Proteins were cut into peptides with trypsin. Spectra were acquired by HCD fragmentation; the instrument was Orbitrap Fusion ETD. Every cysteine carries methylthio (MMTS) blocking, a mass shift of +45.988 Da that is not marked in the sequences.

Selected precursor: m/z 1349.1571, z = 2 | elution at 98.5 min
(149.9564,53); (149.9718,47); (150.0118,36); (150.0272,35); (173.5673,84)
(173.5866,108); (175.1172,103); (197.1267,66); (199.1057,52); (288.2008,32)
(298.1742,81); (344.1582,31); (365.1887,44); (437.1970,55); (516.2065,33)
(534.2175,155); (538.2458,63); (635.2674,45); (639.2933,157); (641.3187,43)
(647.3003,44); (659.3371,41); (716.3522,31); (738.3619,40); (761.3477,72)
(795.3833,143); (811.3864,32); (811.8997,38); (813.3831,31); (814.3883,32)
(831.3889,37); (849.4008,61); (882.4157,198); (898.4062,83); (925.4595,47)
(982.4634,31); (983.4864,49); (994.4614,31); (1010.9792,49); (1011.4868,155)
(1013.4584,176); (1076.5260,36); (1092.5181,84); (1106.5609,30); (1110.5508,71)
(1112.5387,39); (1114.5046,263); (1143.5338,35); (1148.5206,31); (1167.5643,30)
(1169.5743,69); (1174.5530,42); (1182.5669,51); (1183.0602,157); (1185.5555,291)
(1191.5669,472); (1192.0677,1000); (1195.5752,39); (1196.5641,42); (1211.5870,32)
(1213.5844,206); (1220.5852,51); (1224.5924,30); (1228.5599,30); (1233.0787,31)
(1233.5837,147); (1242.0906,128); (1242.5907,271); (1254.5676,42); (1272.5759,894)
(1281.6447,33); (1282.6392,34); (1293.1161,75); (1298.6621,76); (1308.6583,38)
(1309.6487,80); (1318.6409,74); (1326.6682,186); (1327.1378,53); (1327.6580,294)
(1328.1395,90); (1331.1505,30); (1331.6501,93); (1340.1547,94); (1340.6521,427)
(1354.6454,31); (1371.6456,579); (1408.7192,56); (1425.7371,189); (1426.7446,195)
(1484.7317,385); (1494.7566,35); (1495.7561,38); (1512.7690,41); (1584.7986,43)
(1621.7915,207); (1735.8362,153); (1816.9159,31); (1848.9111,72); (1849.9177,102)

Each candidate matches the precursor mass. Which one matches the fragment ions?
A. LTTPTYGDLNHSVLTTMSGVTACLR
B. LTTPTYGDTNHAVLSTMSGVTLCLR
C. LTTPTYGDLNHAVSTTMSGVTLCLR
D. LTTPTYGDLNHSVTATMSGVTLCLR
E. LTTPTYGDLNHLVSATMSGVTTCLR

E

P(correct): 0.99
Peak assignments:
175.1172 → y1
197.1267 → b2-H2O
199.1057 → internal-TP
288.2008 → y2
298.1742 → b3-H2O
437.1970 → y3
534.2175 → internal-PTYGD
538.2458 → y4
639.2933 → y5
647.3003 → internal-PTYGDL
659.3371 → b6-H2O
716.3522 → b7-H2O
738.3619 → y6
795.3833 → y7
811.3864 → y15++
831.3889 → b8-H2O
849.4008 → b8
882.4157 → y8
982.4634 → y18++
1010.9792 → y19++
1013.4584 → y9
1076.5260 → b10
1092.5181 → y20++
1114.5046 → y10
1182.5669 → y22-H2O++
1183.0602 → y22-NH3++
1185.5555 → y11
1191.5669 → y22++
1192.0677 → y22++ isotope
1195.5752 → b11-H2O
1196.5641 → b11-NH3
1213.5844 → b11
1233.0787 → y23-H2O++
1233.5837 → y23-NH3++
1242.0906 → y23++
1242.5907 → y23++ isotope
1254.5676 → y12-H2O
1272.5759 → y12
1308.6583 → b12-H2O
1309.6487 → b12-NH3
1326.6682 → b12
1340.1547 → parent-H2O++
1340.6521 → parent-NH3++
1371.6456 → y13
1408.7192 → b13-NH3
1425.7371 → b13
1426.7446 → b13 isotope
1484.7317 → y14
1494.7566 → b14-H2O
1495.7561 → b14-NH3
1512.7690 → b14
1621.7915 → y15
1735.8362 → y16
1848.9111 → y17
1849.9177 → y17 isotope